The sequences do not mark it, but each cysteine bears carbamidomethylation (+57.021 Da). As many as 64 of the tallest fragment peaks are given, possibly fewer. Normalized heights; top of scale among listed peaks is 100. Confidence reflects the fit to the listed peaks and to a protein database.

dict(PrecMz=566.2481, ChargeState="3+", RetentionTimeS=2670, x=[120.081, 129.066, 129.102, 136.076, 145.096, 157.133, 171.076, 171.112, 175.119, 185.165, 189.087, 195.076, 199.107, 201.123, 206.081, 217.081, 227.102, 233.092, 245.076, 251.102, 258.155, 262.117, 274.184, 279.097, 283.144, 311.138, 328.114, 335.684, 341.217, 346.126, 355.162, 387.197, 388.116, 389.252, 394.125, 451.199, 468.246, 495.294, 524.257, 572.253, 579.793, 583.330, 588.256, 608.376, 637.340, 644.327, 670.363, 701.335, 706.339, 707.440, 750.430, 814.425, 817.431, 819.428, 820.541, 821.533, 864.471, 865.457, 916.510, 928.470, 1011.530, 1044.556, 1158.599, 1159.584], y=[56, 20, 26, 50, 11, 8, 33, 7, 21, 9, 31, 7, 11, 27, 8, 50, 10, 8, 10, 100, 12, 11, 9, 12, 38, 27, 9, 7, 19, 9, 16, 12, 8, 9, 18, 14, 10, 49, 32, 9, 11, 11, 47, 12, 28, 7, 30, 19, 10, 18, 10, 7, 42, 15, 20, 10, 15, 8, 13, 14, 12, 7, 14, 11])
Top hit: TDEEM(ox)FNLIHEM(ox)R
P(correct): 99%
Mods: oxidation on M5 and oxidation on M12
Precursor error: -0.5 ppm
Share of listed intensity explained: 33%
Protein match: fructose-bisphosphate aldolase (HMP0721_2278, E6MJU3)
Protein positions: 42-54
Protein's organism: Pseudoramibacter alactolyticus
Order not shown by the fragments: T1-D2, E4-F6, E11-M12
Labelled peaks: 120.081 [immonium F], 175.119 [y1], 189.087 [a2], 217.081 [b2], 258.155 [y2-64], 328.114 [b3-18], 341.217 [internal-NLI], 346.126 [b3], 387.197 [y3-64], 451.199 [y3], 524.257 [y4-64], 588.256 [y4], 637.340 [y5-64], 701.335 [y5], 750.430 [y6-64], 814.425 [y6], 864.471 [y7-64], 928.470 [y7]

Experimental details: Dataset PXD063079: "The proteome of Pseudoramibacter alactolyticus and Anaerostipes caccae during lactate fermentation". The study covers Anaerostipes caccae and Pseudoramibacter alactolyticus. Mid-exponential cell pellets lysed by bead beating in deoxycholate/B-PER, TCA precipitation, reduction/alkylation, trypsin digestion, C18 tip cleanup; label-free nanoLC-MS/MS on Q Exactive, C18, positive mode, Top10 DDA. Recorded for this sample: material: cells; time: mid-exponential phase. Enzyme: trypsin. The fragmentation method was HCD, and the measurements were made on Q Exactive.